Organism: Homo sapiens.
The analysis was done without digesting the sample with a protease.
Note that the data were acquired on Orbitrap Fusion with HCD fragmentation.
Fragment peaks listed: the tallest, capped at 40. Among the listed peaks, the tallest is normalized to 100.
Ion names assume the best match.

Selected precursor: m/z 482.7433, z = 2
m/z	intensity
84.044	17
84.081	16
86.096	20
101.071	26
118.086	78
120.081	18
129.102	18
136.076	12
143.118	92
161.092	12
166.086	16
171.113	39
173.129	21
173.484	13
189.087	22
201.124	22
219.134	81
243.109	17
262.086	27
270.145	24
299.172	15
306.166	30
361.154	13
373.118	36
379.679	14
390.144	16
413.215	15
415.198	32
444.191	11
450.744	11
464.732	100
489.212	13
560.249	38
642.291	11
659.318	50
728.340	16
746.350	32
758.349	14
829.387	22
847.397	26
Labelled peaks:
118.086	y1
219.134	y2
306.166	y3
171.113	b2
299.172	b3
413.215	b4
560.249	b5
659.318	b6
746.350	b7
847.397	b8
201.124	y2-H2O
642.291	b6-NH3
728.340	b7-H2O
829.387	b8-H2O
143.118	a2
450.744	precursor-CH4SO++
161.092	ST-CO internal
189.087	ST internal
243.109	QN internal
262.086	NM[Oxidation] internal
361.154	NM[Oxidation]V internal
390.144	QNM[Oxidation] internal
489.212	VQNM[Oxidation] internal
84.044	immonium Q-NH3
101.071	immonium Q
What it could be:
1. AVQNM[Oxidation]VSTV [near certain]
Modified residues: oxidation on M5
Formula: C39H69N11O15S
Theoretical neutral mass: 963.4695 Da
Mass error: +2.6 ppm
Protein match: Spermatid perinuclear RNA-binding protein (STRBP, Q96SI9)
Protein positions: 30-38
Protein's organism: Homo sapiens
Neutral mass: 963.472 Da
Stretches of unproven order: A1-V2